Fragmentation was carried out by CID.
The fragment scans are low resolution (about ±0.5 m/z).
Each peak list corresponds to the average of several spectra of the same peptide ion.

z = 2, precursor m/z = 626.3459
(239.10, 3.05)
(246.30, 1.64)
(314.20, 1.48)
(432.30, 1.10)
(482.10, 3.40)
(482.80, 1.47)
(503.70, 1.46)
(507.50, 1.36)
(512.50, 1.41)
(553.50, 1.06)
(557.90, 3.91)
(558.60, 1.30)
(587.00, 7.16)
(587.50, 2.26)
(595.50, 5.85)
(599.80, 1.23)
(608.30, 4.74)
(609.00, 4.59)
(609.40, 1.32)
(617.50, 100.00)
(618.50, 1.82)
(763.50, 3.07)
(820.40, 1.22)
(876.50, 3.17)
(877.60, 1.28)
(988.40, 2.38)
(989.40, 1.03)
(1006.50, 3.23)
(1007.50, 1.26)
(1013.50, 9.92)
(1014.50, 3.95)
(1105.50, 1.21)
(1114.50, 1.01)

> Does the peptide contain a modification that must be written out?
No.

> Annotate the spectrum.
y7 763.50, y8 +L 876.50, y9 +H 1013.50, y10++ +T 557.90, b2 +HT 239.10, b9 1006.50, b9-H2O 988.40, a5 608.30, precursor-H2O++ 617.50, b9-H2O M+1 989.40, b9 M+1 1007.50, y9 M+1 1014.50

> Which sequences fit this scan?
1) HTHLFALGEVK, 0.99

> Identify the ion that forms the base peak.
The ion observed at m/z 617.50 is precursor-H2O++. It represents the whole peptide after loss of water.